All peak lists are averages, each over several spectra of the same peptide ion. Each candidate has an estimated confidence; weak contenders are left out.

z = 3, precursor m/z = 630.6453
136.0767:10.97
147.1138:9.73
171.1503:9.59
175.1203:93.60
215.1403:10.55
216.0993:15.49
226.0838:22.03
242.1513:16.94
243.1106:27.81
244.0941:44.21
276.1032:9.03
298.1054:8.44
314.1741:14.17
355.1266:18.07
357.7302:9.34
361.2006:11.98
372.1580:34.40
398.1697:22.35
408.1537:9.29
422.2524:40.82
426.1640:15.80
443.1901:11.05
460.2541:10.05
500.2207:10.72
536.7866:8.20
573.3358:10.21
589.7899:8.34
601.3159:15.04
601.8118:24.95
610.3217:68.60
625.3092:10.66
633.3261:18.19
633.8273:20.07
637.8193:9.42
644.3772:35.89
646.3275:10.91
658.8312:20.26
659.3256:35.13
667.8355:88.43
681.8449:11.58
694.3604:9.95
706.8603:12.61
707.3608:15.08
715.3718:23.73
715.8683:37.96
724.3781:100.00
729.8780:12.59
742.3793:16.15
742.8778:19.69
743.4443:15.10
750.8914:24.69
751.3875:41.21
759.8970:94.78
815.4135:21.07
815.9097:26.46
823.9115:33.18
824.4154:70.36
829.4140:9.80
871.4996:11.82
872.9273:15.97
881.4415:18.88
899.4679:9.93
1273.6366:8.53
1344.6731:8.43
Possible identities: {"GANEAIDFNDELRNRR": "99%"}
Modified residues: none
Chemical formula: C77H124N28O28
Calculated mass: 1888.9140 Da
Source protein: Lysine--tRNA ligase, heat inducible (lysU, P0A8N5)
Protein's organism: Escherichia coli
Annotated peaks: 175.1203: y1, 357.7302: y5(2+), 422.2524: y6(2+), 536.7866: y8(2+), 610.3217: y9(2+), 667.8355: y10(2+), 724.3781: y11(2+), 759.8970: y12(2+), 824.4154: y13(2+), 881.4415: y14(2+), 243.1106: b3, 372.1580: b4, 443.1901: b5, 601.3159: y9-18(2+), 601.8118: y9-17(2+), 658.8312: y10-18(2+), 659.3256: y10-17(2+), 715.3718: y11-18(2+), 715.8683: y11-17(2+), 750.8914: y12-18(2+), 751.3875: y12-17(2+), 815.4135: y13-18(2+), 815.9097: y13-17(2+), 872.9273: y14-17(2+), 226.0838: b3-17, 355.1266: b4-17, 426.1640: b5-17, 216.0993: int. NE-28, 244.0941: int. NE, 314.1741: int. EAI

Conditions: This one is from Escherichia coli. Fragmentation used: HCD.